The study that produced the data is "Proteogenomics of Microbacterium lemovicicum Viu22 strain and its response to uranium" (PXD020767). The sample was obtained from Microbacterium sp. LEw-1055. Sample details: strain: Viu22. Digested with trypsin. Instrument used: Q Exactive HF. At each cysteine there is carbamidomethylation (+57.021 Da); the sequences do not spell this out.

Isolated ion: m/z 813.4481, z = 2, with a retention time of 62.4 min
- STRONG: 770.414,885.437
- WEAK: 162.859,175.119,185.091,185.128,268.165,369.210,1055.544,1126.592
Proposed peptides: {"ALTTLAAVDPAPSTAAR": 0.90}
Elemental formula: C70H120N20O24; Precursor mass error: +2.0 ppm; Explained intensity: 97%; Cleavages seen: 6 of 16; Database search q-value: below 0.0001; Stretches of unproven order: A1-L2, T3-L5, A7-V8, P10-A16
Interpreted peaks:
m/z 175.119: y1 +R
m/z 770.414: y8
m/z 885.437: y9 +D
m/z 1055.544: y11 +AV
m/z 1126.592: y12 +A
m/z 185.128: b2 +AL
m/z 268.165: b3-H2O
m/z 369.210: b4-H2O
m/z 185.091: internal PS